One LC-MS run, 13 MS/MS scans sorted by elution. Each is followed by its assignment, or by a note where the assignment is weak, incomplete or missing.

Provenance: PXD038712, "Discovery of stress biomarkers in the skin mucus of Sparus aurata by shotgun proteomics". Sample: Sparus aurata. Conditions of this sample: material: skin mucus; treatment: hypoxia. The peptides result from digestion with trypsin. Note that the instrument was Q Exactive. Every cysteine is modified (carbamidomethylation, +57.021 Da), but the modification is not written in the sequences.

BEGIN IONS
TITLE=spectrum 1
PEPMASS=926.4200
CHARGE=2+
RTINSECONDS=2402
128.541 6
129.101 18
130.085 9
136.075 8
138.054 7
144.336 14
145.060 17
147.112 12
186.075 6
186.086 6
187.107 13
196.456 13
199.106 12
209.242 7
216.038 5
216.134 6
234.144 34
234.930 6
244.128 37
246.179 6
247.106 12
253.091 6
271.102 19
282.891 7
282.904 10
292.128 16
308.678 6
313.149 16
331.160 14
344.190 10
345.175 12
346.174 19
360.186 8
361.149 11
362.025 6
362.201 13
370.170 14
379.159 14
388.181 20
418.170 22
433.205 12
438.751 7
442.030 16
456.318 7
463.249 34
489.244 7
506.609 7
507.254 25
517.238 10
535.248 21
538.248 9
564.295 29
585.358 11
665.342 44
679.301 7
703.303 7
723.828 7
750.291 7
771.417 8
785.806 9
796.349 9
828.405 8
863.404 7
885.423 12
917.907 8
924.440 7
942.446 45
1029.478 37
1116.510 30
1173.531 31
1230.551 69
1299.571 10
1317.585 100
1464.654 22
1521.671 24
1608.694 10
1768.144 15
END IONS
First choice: no reliable match

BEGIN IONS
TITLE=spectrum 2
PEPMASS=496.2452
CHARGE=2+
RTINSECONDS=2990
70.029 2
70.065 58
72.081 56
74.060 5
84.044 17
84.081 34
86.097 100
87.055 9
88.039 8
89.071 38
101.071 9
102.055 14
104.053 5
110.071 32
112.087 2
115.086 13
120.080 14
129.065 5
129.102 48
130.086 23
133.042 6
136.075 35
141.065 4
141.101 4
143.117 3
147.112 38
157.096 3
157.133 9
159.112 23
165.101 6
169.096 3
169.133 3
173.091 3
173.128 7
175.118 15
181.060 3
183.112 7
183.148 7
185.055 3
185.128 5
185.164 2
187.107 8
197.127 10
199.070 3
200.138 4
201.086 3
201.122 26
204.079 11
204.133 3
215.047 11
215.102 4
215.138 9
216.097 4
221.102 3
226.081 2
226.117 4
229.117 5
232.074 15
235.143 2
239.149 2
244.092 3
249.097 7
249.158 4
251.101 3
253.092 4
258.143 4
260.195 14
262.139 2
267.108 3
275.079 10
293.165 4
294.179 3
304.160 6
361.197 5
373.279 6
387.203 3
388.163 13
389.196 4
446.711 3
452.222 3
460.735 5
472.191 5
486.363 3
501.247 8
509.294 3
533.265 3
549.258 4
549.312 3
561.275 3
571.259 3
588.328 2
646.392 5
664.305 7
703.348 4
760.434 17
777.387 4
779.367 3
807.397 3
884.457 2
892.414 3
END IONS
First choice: not identified

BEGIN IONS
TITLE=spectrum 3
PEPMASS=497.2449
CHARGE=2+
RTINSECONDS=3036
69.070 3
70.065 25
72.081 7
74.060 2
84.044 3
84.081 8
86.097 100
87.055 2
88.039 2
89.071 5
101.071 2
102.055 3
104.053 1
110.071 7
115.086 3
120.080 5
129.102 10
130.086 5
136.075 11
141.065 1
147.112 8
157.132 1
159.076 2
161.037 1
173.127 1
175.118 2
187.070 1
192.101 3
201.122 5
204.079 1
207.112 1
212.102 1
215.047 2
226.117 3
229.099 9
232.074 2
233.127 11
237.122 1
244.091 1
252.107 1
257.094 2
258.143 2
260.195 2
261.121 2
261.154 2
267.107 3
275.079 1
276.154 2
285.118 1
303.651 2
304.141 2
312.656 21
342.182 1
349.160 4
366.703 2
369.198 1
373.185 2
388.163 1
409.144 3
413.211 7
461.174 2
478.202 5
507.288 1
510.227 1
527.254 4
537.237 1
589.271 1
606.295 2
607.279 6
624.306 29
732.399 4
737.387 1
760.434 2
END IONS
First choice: unidentified

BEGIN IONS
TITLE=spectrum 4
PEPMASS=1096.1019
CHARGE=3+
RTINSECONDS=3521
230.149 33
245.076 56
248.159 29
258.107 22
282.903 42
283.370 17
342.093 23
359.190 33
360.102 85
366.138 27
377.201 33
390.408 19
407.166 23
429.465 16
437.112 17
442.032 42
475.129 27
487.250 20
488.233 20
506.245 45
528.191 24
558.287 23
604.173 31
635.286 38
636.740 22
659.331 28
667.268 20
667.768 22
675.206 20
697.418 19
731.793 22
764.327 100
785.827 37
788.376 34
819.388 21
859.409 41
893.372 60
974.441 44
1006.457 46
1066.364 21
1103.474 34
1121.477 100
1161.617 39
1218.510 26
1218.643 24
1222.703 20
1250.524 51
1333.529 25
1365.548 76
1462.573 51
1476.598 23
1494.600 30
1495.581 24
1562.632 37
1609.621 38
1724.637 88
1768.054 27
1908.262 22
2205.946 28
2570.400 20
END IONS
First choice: unknown

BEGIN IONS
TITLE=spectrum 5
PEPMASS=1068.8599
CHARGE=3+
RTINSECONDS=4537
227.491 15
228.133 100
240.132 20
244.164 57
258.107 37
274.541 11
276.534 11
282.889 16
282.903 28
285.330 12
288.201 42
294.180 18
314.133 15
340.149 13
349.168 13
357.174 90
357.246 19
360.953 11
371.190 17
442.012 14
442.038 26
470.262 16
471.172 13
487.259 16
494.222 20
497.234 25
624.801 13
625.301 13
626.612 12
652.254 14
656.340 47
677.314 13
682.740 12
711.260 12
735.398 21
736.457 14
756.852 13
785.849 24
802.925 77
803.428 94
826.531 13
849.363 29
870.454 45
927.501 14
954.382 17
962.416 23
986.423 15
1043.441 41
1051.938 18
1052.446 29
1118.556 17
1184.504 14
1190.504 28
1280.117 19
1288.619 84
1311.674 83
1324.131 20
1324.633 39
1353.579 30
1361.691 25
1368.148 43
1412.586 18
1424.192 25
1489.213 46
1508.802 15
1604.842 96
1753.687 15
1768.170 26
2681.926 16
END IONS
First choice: unidentified

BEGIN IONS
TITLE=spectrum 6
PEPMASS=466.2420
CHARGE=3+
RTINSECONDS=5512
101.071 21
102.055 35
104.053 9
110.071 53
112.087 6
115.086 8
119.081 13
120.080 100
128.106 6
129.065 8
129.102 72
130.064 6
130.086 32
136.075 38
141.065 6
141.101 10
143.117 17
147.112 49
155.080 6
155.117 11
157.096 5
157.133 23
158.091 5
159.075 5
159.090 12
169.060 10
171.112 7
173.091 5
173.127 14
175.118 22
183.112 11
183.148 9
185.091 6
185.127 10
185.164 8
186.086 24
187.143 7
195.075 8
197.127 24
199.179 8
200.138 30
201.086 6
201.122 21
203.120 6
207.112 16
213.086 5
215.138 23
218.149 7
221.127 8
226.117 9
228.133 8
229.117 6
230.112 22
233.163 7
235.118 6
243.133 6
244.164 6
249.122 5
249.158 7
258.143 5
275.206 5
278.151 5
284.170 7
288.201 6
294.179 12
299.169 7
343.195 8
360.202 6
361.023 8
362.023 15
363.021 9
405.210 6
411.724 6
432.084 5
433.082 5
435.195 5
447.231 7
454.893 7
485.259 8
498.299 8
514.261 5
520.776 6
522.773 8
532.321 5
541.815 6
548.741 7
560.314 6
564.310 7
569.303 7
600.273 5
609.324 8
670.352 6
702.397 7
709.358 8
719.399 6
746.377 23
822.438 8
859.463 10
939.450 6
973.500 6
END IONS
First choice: unidentified

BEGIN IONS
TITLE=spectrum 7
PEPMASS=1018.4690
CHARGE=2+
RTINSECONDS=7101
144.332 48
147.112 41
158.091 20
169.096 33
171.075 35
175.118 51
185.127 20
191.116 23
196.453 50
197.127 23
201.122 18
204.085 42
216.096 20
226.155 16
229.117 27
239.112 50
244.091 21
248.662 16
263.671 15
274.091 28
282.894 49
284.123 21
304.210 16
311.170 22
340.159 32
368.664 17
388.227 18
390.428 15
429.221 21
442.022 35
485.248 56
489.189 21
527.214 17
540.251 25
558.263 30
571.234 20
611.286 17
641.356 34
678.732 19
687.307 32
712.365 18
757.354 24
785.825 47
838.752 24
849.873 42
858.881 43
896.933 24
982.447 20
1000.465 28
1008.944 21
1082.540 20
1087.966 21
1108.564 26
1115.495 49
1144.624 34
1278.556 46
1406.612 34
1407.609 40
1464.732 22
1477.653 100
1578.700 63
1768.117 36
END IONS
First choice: unknown

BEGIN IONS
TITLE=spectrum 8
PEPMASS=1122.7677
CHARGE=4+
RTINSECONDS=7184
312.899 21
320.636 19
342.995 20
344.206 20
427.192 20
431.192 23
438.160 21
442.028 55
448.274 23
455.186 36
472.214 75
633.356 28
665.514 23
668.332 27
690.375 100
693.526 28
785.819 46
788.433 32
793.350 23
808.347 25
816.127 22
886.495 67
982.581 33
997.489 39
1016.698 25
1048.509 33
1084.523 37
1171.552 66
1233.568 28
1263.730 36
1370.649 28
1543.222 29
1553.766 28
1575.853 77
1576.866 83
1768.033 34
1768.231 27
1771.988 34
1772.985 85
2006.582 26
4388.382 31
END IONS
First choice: no confident match

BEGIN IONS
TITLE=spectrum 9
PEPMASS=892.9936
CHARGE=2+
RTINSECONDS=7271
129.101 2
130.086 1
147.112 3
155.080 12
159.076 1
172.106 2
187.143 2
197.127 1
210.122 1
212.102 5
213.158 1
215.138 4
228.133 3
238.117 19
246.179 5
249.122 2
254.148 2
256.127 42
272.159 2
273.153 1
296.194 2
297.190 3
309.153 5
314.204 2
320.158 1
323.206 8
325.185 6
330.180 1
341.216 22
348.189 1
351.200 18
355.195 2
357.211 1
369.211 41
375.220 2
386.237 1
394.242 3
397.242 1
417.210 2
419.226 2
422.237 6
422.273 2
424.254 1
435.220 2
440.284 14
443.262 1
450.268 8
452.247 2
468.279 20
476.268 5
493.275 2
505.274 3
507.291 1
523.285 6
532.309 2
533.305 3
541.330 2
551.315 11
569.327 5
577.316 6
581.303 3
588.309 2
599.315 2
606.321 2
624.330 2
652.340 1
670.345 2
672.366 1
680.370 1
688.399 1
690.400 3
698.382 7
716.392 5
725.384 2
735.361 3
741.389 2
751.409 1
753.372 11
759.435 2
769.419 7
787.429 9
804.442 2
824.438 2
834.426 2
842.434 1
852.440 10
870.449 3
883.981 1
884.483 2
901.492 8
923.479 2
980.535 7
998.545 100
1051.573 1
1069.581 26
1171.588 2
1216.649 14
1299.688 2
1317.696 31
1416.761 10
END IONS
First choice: no reliable match

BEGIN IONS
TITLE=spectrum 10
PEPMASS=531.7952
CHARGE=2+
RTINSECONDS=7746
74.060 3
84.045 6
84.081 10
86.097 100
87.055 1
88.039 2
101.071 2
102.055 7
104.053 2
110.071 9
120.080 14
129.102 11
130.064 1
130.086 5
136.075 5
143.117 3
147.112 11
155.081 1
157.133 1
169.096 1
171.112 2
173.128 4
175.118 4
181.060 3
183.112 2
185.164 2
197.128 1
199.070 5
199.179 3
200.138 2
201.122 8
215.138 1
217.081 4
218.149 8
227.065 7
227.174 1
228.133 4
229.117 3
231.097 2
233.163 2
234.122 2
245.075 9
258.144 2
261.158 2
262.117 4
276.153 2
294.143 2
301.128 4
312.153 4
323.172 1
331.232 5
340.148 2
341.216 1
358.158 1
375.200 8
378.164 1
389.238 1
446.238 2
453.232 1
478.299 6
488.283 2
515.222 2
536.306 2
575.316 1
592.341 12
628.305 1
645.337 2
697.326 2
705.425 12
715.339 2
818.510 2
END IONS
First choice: no reliable match

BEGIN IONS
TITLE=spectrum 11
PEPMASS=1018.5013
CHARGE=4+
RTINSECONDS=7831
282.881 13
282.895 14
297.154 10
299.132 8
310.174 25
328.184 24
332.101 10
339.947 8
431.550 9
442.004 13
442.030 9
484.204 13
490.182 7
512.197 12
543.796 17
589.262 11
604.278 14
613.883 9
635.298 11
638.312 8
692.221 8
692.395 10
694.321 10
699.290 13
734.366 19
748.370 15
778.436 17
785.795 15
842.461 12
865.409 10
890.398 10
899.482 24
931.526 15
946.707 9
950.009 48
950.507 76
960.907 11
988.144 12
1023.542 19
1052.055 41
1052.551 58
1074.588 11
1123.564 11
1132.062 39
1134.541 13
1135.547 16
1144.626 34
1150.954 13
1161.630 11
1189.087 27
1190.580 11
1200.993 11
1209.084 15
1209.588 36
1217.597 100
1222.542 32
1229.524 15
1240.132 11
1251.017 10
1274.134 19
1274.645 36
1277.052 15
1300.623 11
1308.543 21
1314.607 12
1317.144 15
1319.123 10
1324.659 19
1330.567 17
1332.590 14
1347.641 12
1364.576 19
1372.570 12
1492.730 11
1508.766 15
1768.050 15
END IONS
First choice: unknown

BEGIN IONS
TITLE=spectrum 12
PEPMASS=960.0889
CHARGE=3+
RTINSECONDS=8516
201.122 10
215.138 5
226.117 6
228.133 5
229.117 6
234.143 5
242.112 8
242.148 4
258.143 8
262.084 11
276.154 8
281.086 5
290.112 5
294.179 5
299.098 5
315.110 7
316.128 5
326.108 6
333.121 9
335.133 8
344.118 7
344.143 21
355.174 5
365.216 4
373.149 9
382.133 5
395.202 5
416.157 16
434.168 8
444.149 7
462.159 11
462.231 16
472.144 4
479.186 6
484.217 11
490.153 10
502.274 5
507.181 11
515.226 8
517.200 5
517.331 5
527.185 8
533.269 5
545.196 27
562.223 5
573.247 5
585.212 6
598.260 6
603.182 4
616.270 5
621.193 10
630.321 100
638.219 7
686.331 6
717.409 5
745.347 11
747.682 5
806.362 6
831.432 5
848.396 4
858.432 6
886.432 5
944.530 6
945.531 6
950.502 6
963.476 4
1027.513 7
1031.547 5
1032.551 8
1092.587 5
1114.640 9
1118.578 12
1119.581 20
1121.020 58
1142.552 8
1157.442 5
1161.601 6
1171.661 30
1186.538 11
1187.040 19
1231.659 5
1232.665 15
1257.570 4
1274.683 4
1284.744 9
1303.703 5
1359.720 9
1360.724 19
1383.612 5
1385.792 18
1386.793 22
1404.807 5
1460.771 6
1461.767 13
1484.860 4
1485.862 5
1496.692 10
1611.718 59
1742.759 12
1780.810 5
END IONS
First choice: unidentified

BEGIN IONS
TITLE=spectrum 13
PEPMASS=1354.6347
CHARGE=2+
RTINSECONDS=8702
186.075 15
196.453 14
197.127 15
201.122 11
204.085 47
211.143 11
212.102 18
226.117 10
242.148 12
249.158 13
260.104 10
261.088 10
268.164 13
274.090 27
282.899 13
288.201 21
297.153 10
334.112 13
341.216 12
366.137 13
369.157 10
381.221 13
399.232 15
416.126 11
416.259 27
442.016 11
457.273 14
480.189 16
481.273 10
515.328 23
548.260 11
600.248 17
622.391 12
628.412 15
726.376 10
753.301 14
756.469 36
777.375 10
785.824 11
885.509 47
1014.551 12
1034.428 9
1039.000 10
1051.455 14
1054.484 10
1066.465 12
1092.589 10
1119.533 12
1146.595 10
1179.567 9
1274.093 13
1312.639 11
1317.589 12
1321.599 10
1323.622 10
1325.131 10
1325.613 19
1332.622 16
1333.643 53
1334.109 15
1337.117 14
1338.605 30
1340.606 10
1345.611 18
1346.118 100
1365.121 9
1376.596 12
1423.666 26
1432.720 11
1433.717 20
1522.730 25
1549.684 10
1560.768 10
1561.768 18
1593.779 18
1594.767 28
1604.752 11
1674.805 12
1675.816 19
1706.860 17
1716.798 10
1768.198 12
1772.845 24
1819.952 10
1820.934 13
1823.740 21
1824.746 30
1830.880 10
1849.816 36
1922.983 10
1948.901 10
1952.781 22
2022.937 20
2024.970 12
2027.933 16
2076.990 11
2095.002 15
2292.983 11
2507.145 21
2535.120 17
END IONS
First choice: unidentified